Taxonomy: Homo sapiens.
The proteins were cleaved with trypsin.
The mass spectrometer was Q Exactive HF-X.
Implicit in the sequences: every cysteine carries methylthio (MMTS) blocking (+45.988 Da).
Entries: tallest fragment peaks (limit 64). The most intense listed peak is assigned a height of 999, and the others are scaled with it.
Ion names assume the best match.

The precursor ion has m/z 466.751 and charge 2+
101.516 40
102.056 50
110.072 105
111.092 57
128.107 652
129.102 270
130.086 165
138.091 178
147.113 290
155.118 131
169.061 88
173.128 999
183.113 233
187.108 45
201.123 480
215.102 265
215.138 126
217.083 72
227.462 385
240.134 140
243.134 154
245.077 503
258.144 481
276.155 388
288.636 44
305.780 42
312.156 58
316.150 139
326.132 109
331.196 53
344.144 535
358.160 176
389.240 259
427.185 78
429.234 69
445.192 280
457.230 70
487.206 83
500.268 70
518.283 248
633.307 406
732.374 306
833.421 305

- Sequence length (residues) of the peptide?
  The peptide has 8 residues.

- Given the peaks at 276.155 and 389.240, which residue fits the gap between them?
  For a gap of 113.085, the match is leucine or isoleucine (L/I), with residue mass 113.084.

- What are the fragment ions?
  - 147.113: y(1)
- 276.155: y(2)
- 389.240: y(3)
- 732.374: y(6)
- 833.421: y(7)
- 201.123: b(2)
- 316.150: b(3)
- 445.192: b(4)
- 129.102: y(1)-H2O
- 130.086: y(1)-NH3
- 258.144: y(2)-H2O
- 183.113: b(2)-H2O
- 427.185: b(4)-H2O
- 173.128: a(2)
- 215.138: internal LE-CO
- 217.083: internal TD
- 243.134: internal LE
- 245.077: internal DE
- 326.132: internal DEV-H2O
- 344.144: internal DEV
- 457.230: internal DEVL
- 102.056: imm(E)

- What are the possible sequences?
  VTDEVLEK
Estimated probability: 0.95